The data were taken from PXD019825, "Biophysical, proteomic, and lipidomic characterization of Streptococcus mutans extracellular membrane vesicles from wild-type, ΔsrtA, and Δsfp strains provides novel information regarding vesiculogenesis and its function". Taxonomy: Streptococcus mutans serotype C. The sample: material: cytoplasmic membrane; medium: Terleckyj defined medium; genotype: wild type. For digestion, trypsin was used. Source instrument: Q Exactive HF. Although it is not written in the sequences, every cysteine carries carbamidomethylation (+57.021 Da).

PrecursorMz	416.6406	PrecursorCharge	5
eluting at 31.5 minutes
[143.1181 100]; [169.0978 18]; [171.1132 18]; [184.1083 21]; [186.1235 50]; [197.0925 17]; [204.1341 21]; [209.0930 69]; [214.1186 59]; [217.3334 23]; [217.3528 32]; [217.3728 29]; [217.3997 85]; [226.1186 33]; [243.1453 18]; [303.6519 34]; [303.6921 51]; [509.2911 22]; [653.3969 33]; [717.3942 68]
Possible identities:
  AVNKVNVSLHTAKPGM[Oxidation]VIGK, weak
Precursor neutral mass: 2078.167 Da
Fragment assignments: 204.1341 y2, 717.3942 y7, 509.2911 y10 2+, 171.1132 b2, 186.1235 y2-H2O, 653.3969 y7-CH4SO, 143.1181 a2